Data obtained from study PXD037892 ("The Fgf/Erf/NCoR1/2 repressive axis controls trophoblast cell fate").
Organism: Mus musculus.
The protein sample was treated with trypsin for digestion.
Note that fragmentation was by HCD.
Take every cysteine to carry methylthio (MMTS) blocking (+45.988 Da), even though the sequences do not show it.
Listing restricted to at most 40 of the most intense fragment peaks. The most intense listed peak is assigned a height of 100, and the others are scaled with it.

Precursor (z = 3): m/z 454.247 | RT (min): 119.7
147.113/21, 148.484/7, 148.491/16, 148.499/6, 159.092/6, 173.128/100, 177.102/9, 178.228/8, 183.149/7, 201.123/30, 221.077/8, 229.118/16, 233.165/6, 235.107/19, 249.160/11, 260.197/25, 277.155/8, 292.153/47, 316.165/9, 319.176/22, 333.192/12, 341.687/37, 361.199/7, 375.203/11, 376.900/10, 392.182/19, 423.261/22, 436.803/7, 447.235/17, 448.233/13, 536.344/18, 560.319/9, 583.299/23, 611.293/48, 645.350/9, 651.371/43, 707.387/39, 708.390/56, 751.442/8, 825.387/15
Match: GFRSYVDLYLK (prob. 99%)
Modifications: none
Molecular formula: C65H97N15O17
Backbone bonds with an ion: 8 of 10
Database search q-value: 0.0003
Species: Mus musculus
Measured neutral mass: 1359.719 Da
Assigned peaks:
* 147.113 = y1+
* 177.102 = a2+
* 260.197 = y2+
* 361.199 = b3+
* 392.182 = int(DLY)
* 423.261 = y3+
* 448.233 = b4+
* 536.344 = y4+
* 583.299 = a5+
* 611.293 = b5+
* 651.371 = y5+
* 825.387 = b7+